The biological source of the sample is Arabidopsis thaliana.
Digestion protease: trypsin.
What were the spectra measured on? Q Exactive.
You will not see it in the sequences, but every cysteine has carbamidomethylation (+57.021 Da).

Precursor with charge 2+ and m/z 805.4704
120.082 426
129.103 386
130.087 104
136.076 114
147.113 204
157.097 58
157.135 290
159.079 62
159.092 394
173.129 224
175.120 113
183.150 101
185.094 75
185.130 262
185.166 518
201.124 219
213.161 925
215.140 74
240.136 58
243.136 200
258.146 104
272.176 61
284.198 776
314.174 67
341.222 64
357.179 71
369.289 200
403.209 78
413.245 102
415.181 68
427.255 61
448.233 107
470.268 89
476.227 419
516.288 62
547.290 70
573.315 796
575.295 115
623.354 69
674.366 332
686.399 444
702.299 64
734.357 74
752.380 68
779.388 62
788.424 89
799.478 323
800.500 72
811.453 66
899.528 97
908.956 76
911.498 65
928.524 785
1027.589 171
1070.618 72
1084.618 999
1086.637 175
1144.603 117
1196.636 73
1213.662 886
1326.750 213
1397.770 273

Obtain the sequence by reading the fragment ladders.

The precursor's neutral mass is 1608.926 Da, given m/z 805.4704 and charge 2+.

y series from the C-terminal end, starting value H2O + H+ (19.018):
y1 175.120: +156.102 = R
y3 403.209: +228.089 = perhaps M + P, or N + N (order unknown)
y4 516.288: +113.079 = L/I
y5 573.315: +57.027 = G
y6 686.399: +113.084 = L/I
y7 799.478: +113.079 = L/I
y8 928.524: +129.046 = E
y9 1027.589: +99.065 = V
y10 1084.618: +57.029 = G
y11 1213.662: +129.044 = E
y12 1326.750: +113.088 = L/I
y13 1397.770: +71.020 = A
Gap between the last y ion and the whole peptide (MH+): 212.16 = perhaps L/I + V (order unknown)

The b-ion series, read from the N-terminus, with a start of 1.007 (one proton):
b2 213.161: +212.154 = perhaps L/I + V (order unknown)
b3 284.198: +71.037 = A
b(n) 811.453: +527.255 = residues not identified by this step

Together the steps give [gap 212.154]ALEGVELLGL[gap 228.089]R, with each open stretch written as its mass. Mass does not tell L from I, so L stands for either.

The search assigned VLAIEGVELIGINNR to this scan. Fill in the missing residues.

212.154 = VL (calculated 212.152)
228.089 = NN (calculated 228.086)
Peptide mass: 1608.920 Da (calculated).

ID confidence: almost certain, 99%
Fragment ions:
| m/z | ion |
|---|---|
| 129.10 | GV-CO internal |
| 157.10 | GV internal |
| 157.14 | LA-CO internal |
| 175.12 | y1 |
| 185.13 | LA internal |
| 185.17 | a2 |
| 213.16 | b2 |
| 215.14 | IE-CO internal |
| 243.14 | IE internal |
| 284.20 | b3 |
| 314.17 | AIE internal |
| 403.21 | y3 |
| 413.25 | ELIG internal |
| 427.26 | LAIE internal |
| 516.29 | y4 |
| 573.32 | y5 |
| 686.40 | y6 |
| 799.48 | y7 |
| 811.45 | b8 |
| 911.50 | y8-NH3 |
| 928.52 | y8 |
| 1027.59 | y9 |
| 1084.62 | y10 |
| 1196.64 | y11-NH3 |
| 1213.66 | y11 |
| 1326.75 | y12 |
| 1397.77 | y13 |